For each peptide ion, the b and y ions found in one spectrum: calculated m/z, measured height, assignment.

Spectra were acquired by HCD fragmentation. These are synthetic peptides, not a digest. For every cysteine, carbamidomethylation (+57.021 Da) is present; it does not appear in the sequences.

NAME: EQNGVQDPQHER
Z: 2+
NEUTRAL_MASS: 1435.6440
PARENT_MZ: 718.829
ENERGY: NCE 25
ion at 175.119, 12 (y1);
ion at 258.108, 18 (b2);
ion at 304.162, 16 (y2);
ion at 441.220, 15 (y3);
ion at 528.241, 10 (b5);
ion at 590.279, 44 (y10++);
ion at 654.308, 10 (y11++);
ion at 666.332, 100 (y5);
ion at 771.327, 35 (b7);
ion at 781.359, 27 (y6);
ion at 909.417, 46 (y7);
ion at 1008.486, 10 (y8);
ion at 1065.507, 22 (y9);
ion at 1179.550, 17 (y10);
ion at 1262.540, 8 (b11)
END

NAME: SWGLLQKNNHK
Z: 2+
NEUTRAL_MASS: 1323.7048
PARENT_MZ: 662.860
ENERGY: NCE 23
ion at 147.113, 16 (y1);
ion at 274.119, 14 (b2);
ion at 284.172, 8 (y2);
ion at 331.140, 30 (b3);
ion at 444.224, 29 (b4);
ion at 497.793, 12 (y8++);
ion at 512.258, 14 (y4);
ion at 526.304, 100 (y9++);
ion at 557.308, 10 (b5);
ion at 589.807, 27 (b10++);
ion at 640.353, 38 (y5);
ion at 768.411, 50 (y6);
ion at 881.495, 48 (y7);
ion at 1051.601, 44 (y9);
ion at 1178.607, 15 (b10)
END

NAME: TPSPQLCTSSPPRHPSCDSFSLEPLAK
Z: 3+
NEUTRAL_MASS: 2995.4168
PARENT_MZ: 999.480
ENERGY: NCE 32
ion at 147.113, 22 (y1);
ion at 199.108, 34 (b2);
ion at 218.150, 29 (y2);
ion at 286.140, 11 (b3);
ion at 331.234, 4 (y3);
ion at 428.287, 100 (y4);
ion at 511.251, 11 (b5);
ion at 557.329, 6 (y5);
ion at 624.335, 7 (b6);
ion at 725.848, 4 (y13++);
ion at 757.445, 5 (y7);
ion at 773.875, 6 (b14++);
ion at 794.377, 4 (y14++);
ion at 872.428, 7 (y15++);
ion at 969.481, 31 (y17++);
ion at 991.546, 15 (y9);
ion at 1012.997, 16 (y18++);
ion at 1056.513, 19 (y19++);
ion at 1059.478, 4 (b10);
ion at 1107.036, 15 (y20++);
ion at 1120.497, 5 (b20++);
ion at 1164.013, 8 (b21++);
ion at 1187.052, 30 (y21++);
ion at 1220.555, 7 (b22++);
ion at 1243.594, 19 (y22++);
ion at 1285.076, 17 (b23++);
ion at 1307.623, 6 (y23++);
ion at 1356.149, 20 (y24++);
ion at 1399.665, 10 (y25++);
ion at 1450.688, 9 (y13)
END

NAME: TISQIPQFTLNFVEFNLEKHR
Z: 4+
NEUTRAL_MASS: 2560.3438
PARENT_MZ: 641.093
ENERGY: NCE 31
ion at 175.119, 18 (y1);
ion at 215.139, 78 (b2);
ion at 228.138, 8 (y5+++);
ion at 285.161, 1 (y4++);
ion at 302.171, 7 (b3);
ion at 312.178, 25 (y2);
ion at 341.703, 1 (y5++);
ion at 398.725, 3 (y6++);
ion at 430.230, 41 (b4);
ion at 440.273, 15 (y3);
ion at 472.259, 14 (y7++);
ion at 536.780, 26 (y8++);
ion at 543.314, 55 (b5);
ion at 569.315, 18 (y4);
ion at 586.315, 50 (y9++);
ion at 640.366, 6 (b6);
ion at 659.849, 43 (y10++);
ion at 673.686, 79 (y16+++);
ion at 682.399, 8 (y5);
ion at 711.381, 7 (y17+++);
ion at 716.870, 100 (y11++);
ion at 768.425, 16 (b7);
ion at 773.412, 51 (y12++);
ion at 796.442, 13 (y6);
ion at 823.936, 52 (y13++);
ion at 897.470, 67 (y14++);
ion at 915.493, 6 (b8);
ion at 943.511, 19 (y7);
ion at 961.500, 10 (y15++);
ion at 1010.026, 63 (y16++);
ion at 1016.541, 3 (b9);
ion at 1066.568, 5 (y17++);
ion at 1072.553, 24 (y8);
ion at 1171.622, 13 (y9);
ion at 1318.690, 4 (y10);
ion at 1432.733, 4 (y11)
END

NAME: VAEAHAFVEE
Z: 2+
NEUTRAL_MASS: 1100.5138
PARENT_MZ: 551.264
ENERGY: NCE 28
ion at 148.060, 100 (y1);
ion at 171.113, 31 (b2);
ion at 277.103, 31 (y2);
ion at 290.148, 1 (b6++);
ion at 300.155, 4 (b3);
ion at 363.682, 11 (b7++);
ion at 371.193, 1 (b4);
ion at 376.171, 7 (y3);
ion at 413.216, 7 (b8++);
ion at 466.211, 1 (y8++);
ion at 477.738, 11 (b9++);
ion at 501.730, 1 (y9++);
ion at 508.251, 9 (b5);
ion at 523.240, 1 (y4);
ion at 579.289, 19 (b6);
ion at 594.277, 1 (y5);
ion at 726.357, 45 (b7);
ion at 731.336, 2 (y6);
ion at 802.373, 3 (y7);
ion at 825.425, 56 (b8);
ion at 931.416, 12 (y8);
ion at 954.468, 34 (b9);
ion at 1002.453, 9 (y9)
END

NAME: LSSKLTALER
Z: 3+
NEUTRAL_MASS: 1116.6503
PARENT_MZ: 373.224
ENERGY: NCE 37
ion at 175.119, 64 (y1);
ion at 201.123, 5 (b2);
ion at 209.126, 1 (y3++);
ion at 304.162, 18 (y2);
ion at 407.755, 1 (b8++);
ion at 415.758, 2 (y7++);
ion at 416.250, 12 (b4);
ion at 417.246, 25 (y3);
ion at 488.283, 37 (y4);
ion at 502.790, 1 (y9++);
ion at 529.334, 1 (b5);
ion at 589.330, 100 (y5);
ion at 630.382, 1 (b6);
ion at 702.414, 82 (y6);
ion at 830.509, 8 (y7);
ion at 917.541, 1 (y8)
END

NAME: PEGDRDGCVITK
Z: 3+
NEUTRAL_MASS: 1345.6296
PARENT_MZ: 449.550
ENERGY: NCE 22
ion at 147.113, 13 (y1);
ion at 227.103, 17 (b2);
ion at 248.160, 13 (y2);
ion at 335.643, 4 (b6++);
ion at 361.245, 2 (y3);
ion at 399.151, 2 (b4);
ion at 444.169, 5 (b8++);
ion at 474.750, 4 (y8++);
ion at 493.703, 21 (b9++);
ion at 550.245, 16 (b10++);
ion at 560.774, 97 (y10++);
ion at 600.769, 8 (b11++);
ion at 625.296, 100 (y11++);
ion at 677.365, 3 (y6);
ion at 986.400, 4 (b9)
END

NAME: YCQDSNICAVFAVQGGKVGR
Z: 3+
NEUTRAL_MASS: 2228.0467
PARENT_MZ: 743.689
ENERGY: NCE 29
ion at 324.101, 100 (b2);
ion at 400.741, 18 (y8++);
ion at 573.347, 53 (y6);
ion at 674.861, 64 (y13++);
ion at 701.405, 90 (y7);
ion at 731.403, 30 (y14++);
ion at 800.474, 59 (y8);
ion at 831.941, 51 (y16++);
ion at 871.511, 55 (y9);
ion at 889.454, 71 (y17++);
ion at 953.484, 86 (y18++);
ion at 1018.579, 83 (y10);
ion at 1033.499, 32 (y19++);
ion at 1112.414, 22 (b9);
ion at 1117.648, 31 (y11);
ion at 1188.685, 33 (y12);
ion at 1348.715, 27 (y13)
END

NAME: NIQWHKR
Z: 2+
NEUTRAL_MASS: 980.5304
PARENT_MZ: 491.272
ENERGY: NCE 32
ion at 175.119, 23 (y1);
ion at 228.134, 20 (b2);
ion at 303.214, 14 (y2);
ion at 356.193, 12 (b3);
ion at 377.709, 15 (y5++);
ion at 434.251, 19 (y6++);
ion at 440.273, 22 (y3);
ion at 626.352, 60 (y4);
ion at 679.331, 3 (b5);
ion at 754.411, 100 (y5)
END

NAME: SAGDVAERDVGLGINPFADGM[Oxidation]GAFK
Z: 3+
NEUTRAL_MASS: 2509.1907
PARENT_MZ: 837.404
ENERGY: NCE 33
ion at 147.113, 27 (y1);
ion at 159.076, 30 (b2);
ion at 183.113, 5 (y3++);
ion at 216.098, 13 (b3);
ion at 294.181, 26 (y2);
ion at 331.125, 27 (b4);
ion at 365.218, 4 (y3);
ion at 422.240, 12 (y4);
ion at 430.193, 11 (b5);
ion at 528.745, 58 (y10++);
ion at 529.249, 40 (b11++);
ion at 585.766, 14 (y11++);
ion at 614.302, 14 (b13++);
ion at 626.297, 48 (y6);
ion at 727.361, 11 (y14++);
ion at 741.324, 34 (y7);
ion at 776.392, 6 (b16++);
ion at 786.374, 7 (b8);
ion at 812.361, 65 (y8);
ion at 901.401, 30 (b9);
ion at 959.429, 35 (y9);
ion at 1000.469, 21 (b10);
ion at 1056.482, 95 (y10);
ion at 1057.491, 88 (b11);
ion at 1170.575, 46 (b12);
ion at 1227.596, 100 (b13);
ion at 1340.680, 31 (b14);
ion at 1454.723, 33 (b15)
END

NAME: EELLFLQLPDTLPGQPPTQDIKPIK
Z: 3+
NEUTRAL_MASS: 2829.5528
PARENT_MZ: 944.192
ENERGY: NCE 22
ion at 147.113, 5 (y1);
ion at 259.092, 11 (b2);
ion at 372.177, 23 (b3);
ion at 485.261, 20 (b4);
ion at 568.837, 36 (y10++);
ion at 632.329, 20 (b5);
ion at 709.904, 25 (y13++);
ion at 745.413, 17 (b6);
ion at 873.472, 15 (b7);
ion at 923.009, 100 (y17++);
ion at 979.552, 38 (y18++);
ion at 986.556, 26 (b8);
ion at 1043.581, 50 (y19++);
ion at 1100.123, 36 (y20++);
ion at 1136.667, 12 (y10);
ion at 1173.657, 41 (y21++);
ion at 1230.199, 13 (y22++);
ion at 1412.767, 7 (b12)
END

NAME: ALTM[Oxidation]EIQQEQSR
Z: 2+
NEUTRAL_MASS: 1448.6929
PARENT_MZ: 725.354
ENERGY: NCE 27
ion at 175.119, 8 (y1);
ion at 185.128, 19 (b2);
ion at 262.151, 21 (y2);
ion at 286.176, 13 (b3);
ion at 390.210, 22 (y3);
ion at 433.212, 6 (b4);
ion at 519.252, 32 (y4);
ion at 562.254, 26 (b5);
ion at 582.769, 25 (y9++);
ion at 633.293, 81 (y10++);
ion at 647.311, 57 (y5);
ion at 675.338, 17 (b6);
ion at 689.835, 8 (y11++);
ion at 775.369, 100 (y6);
ion at 803.397, 7 (b7);
ion at 888.453, 56 (y7);
ion at 931.455, 5 (b8);
ion at 1017.496, 64 (y8);
ion at 1060.498, 4 (b9);
ion at 1164.531, 24 (y9);
ion at 1188.557, 3 (b10);
ion at 1265.579, 19 (y10);
ion at 1275.589, 1 (b11)
END